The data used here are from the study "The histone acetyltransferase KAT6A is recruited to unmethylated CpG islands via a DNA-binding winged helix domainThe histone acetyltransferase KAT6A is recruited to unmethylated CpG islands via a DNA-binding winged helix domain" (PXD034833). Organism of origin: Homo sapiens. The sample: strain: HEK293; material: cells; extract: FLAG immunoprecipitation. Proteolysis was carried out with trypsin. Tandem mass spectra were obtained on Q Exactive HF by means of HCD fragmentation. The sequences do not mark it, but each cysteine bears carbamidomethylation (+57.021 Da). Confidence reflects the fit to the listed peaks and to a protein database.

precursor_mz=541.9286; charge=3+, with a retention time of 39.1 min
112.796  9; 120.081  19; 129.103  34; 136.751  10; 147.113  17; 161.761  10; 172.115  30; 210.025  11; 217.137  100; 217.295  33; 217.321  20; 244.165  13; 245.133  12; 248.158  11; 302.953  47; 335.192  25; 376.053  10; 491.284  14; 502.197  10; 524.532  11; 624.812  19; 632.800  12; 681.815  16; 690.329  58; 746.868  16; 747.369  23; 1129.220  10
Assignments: 147.11 -> y1, 248.16 -> y2, 335.19 -> y3, 491.28 -> y5, 624.81 -> y11++, 690.33 -> y12++, 746.87 -> y13++, 245.13 -> b2, 129.10 -> y1-H2O, 681.82 -> y12-NH3++, 217.14 -> a2, 747.37 -> y13++ iso1
Candidate sequences: {"MIMDQEKQEGVSTK": "confident, 99%"}
Modified residues: none
Mass error: -0.3 ppm
Intensity explained: 57%
Backbone bonds with an ion: 7 of 13
From protein: General transcription factor 3C polypeptide 1 (GTF3C1, Q12789)